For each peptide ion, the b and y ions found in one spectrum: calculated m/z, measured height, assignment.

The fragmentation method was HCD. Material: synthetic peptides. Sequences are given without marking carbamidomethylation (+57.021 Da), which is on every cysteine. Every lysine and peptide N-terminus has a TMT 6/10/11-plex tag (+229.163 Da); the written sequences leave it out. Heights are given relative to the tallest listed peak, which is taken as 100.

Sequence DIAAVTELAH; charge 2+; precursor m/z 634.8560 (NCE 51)
m/z: 156.077 abundance: 100 id: y1
m/z: 227.114 abundance: 13 id: y2
m/z: 345.197 abundance: 69 id: b1
m/z: 458.281 abundance: 42 id: b2
m/z: 529.318 abundance: 70 id: b3
m/z: 600.355 abundance: 64 id: b4
m/z: 699.424 abundance: 13 id: b5
m/z: 800.472 abundance: 3 id: b6
m/z: 929.514 abundance: 1 id: b7

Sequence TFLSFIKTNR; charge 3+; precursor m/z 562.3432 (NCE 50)
m/z: 175.119 abundance: 78 id: y1
m/z: 289.162 abundance: 15 id: y2
m/z: 331.218 abundance: 85 id: b1
m/z: 374.237 abundance: 2 id: y4²⁺
m/z: 390.210 abundance: 15 id: y3
m/z: 430.779 abundance: 1 id: y5²⁺
m/z: 478.286 abundance: 100 id: b2
m/z: 547.830 abundance: 3 id: y7²⁺
m/z: 591.370 abundance: 67 id: b3
m/z: 604.372 abundance: 2 id: y8²⁺
m/z: 677.906 abundance: 1 id: y9²⁺
m/z: 678.402 abundance: 70 id: b4
m/z: 747.467 abundance: 7 id: y4
m/z: 825.471 abundance: 17 id: b5
m/z: 860.552 abundance: 5 id: y5
m/z: 938.555 abundance: 11 id: b6
m/z: 1007.620 abundance: 5 id: y6
m/z: 1094.652 abundance: 12 id: y7
m/z: 1207.736 abundance: 4 id: y8

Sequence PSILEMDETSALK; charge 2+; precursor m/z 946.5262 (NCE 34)
m/z: 327.223 abundance: 2 id: b1
m/z: 376.276 abundance: 100 id: y1
m/z: 414.255 abundance: 45 id: b2
m/z: 489.360 abundance: 38 id: y2
m/z: 527.339 abundance: 68 id: b3
m/z: 560.397 abundance: 24 id: y3
m/z: 640.423 abundance: 53 id: b4
m/z: 647.429 abundance: 24 id: y4
m/z: 748.477 abundance: 28 id: y5
m/z: 769.466 abundance: 58 id: b5
m/z: 877.519 abundance: 52 id: y6
m/z: 900.506 abundance: 20 id: b6
m/z: 992.546 abundance: 23 id: y7
m/z: 1015.533 abundance: 49 id: b7
m/z: 1123.587 abundance: 25 id: y8
m/z: 1144.576 abundance: 14 id: b8
m/z: 1245.623 abundance: 10 id: b9
m/z: 1252.629 abundance: 24 id: y9
m/z: 1332.655 abundance: 7 id: b10
m/z: 1365.713 abundance: 22 id: y10
m/z: 1403.693 abundance: 8 id: b11
m/z: 1478.797 abundance: 4 id: y11
m/z: 1516.777 abundance: 8 id: b12
m/z: 1565.829 abundance: 4 id: y12

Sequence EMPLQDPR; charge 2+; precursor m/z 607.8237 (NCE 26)
m/z: 175.119 abundance: 2 id: y1
m/z: 272.172 abundance: 100 id: y2
m/z: 359.213 abundance: 2 id: b1
m/z: 490.253 abundance: 5 id: b2
m/z: 828.449 abundance: 1 id: b5
m/z: 943.476 abundance: 83 id: b6

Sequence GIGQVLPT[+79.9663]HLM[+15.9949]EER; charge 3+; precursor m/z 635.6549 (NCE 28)
m/z: 175.119 abundance: 11 id: y1
m/z: 304.162 abundance: 26 id: y2
m/z: 400.276 abundance: 4 id: b2
m/z: 415.695 abundance: 15 id: y6²⁺
m/z: 433.204 abundance: 4 id: y3
m/z: 457.297 abundance: 4 id: b3
m/z: 554.728 abundance: 50 id: y8²⁺
m/z: 580.240 abundance: 9 id: y4
m/z: 585.356 abundance: 74 id: b4
m/z: 606.821 abundance: 3 id: b9²⁺
m/z: 611.270 abundance: 10 id: y9²⁺
m/z: 660.805 abundance: 1 id: y10²⁺
m/z: 663.363 abundance: 2 id: b10²⁺
m/z: 684.424 abundance: 100 id: b5
m/z: 693.324 abundance: 11 id: y5
m/z: 736.880 abundance: 1 id: b11²⁺
m/z: 797.508 abundance: 72 id: b6
m/z: 801.402 abundance: 5 id: b12²⁺
m/z: 830.383 abundance: 6 id: y6
m/z: 865.923 abundance: 2 id: b13²⁺
m/z: 1108.449 abundance: 12 id: y8